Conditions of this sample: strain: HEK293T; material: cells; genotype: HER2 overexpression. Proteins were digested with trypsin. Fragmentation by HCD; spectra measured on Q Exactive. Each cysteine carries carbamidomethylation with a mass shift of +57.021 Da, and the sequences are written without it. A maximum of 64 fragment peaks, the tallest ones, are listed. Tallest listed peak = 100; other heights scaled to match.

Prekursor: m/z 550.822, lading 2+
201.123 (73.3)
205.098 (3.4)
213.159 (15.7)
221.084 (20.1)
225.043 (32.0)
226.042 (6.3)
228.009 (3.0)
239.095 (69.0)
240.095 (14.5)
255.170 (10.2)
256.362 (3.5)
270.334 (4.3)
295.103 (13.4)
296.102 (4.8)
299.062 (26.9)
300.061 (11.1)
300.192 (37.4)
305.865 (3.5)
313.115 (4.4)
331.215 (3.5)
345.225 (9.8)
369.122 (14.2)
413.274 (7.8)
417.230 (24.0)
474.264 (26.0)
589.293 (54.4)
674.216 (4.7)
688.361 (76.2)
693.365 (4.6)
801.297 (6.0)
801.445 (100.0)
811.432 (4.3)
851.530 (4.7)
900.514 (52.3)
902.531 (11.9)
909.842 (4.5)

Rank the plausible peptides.
SLVLVDELGR
Certainty: secure, 99%
Other candidates: none close

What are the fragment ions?
201.12: b2; 213.16: int LV; 300.19: b3; 345.23: y3; 413.27: b4; 474.26: y4; 589.29: y5; 688.36: y6; 801.45: y7; 900.51: y8